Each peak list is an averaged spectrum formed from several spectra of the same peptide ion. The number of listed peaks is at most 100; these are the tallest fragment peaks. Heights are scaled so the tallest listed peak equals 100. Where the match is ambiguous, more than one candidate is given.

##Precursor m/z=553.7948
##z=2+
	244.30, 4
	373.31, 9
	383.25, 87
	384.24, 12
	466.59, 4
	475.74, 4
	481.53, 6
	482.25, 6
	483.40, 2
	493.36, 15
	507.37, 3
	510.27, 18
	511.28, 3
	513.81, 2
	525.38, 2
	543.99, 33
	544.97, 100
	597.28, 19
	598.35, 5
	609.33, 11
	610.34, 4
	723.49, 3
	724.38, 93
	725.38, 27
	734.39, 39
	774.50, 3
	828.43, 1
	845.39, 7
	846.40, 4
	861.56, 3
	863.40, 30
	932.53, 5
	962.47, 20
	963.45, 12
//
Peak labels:
y3 383.25
y5 597.28
y6 734.39
y7 863.40
b1 244.30
b2 373.31
b3 510.27
b4 609.33
b5 724.38
b6 861.56
b7 932.53
y7-H2O 845.39
a3 482.25
precursor-H2O^2 544.97
y3 isotope 384.24
b3 isotope 511.28
y5 isotope 598.35
b4 isotope 610.34
b5 isotope 725.38
What it could be:
#1 [+144.1021]-VEHVDHAR, almost certain
Mods: an iTRAQ 4-plex tag on the N-terminus; Formula: C44[13C]3H75N16[15N]O14; Calculated monoisotopic mass: 1105.5750 Da; Explained intensity: 81%; Backbone bonds with an ion: 7 of 7

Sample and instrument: Sample organism: Arabidopsis thaliana. Acquired with CID fragmentation. Fragment tolerance: 0.5 m/z.